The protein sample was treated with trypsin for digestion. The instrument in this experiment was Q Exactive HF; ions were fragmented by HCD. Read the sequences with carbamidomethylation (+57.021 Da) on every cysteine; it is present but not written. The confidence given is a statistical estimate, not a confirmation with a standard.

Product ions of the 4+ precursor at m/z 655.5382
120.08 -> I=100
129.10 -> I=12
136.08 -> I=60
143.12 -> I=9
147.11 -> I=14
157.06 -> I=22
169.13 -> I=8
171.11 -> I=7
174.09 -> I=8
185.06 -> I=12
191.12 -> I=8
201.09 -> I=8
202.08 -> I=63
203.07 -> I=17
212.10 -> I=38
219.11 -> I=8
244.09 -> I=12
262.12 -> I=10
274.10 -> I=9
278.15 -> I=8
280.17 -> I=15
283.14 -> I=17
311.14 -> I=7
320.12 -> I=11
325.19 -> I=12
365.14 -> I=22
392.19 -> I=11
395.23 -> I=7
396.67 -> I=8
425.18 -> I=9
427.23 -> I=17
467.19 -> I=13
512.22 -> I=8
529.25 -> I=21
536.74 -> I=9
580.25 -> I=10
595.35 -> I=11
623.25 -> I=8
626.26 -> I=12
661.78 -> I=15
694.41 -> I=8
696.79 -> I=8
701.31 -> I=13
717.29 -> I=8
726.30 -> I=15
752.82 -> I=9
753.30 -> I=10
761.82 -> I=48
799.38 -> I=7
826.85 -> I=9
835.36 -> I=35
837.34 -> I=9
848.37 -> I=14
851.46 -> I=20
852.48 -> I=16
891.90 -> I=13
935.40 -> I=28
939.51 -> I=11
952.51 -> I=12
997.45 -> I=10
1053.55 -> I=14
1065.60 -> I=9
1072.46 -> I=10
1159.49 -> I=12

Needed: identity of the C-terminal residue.
Lysine, i.e. K.

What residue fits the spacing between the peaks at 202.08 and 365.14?
Measured gap 163.06 versus residue mass 163.06: a match to tyrosine (Y).

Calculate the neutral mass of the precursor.
Take the m/z, subtract 1.00728, multiply what remains by 4, and you get 2618.124 Da.

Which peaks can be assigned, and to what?
147.11  y1
278.15  y2
392.19  y3
529.25  y4
701.31  y6
848.37  y7
935.40  y8
1072.46  y9
536.74  y9++
1159.49  y10
580.25  y10++
661.78  y11++
761.82  y13++
835.36  y14++
891.90  y15++
997.45  y17++
202.08  b2
365.14  b3
512.22  b4
626.26  b5
129.10  y1-H2O
717.29  y12-H2O++
752.82  y13-H2O++
753.30  y13-NH3++
185.06  b2-NH3
174.09  a2
191.12  internal FA-CO
201.09  internal AE
212.10  internal NP
219.11  internal FA
262.12  internal FN
283.14  internal YF-CO
311.14  internal YF
320.12  internal FGD
325.19  internal PNL
425.18  internal NYF
120.08  Imm-F
136.08  Imm-Y

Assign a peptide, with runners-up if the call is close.
SNYFNPNLFAEYSHSFGDHNMK, probability 99%

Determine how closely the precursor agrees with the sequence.
The error is -1.8 ppm, given a calculated m/z of 655.5394.

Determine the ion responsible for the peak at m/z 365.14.
The peak at m/z 365.14 is the ion b3, which here means the first 3 residues (SNY), charge 1+.

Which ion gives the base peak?
m/z 120.08 is Imm-F: the immonium ion of phenylalanine.

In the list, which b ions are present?
b2, b3, b4 and b5.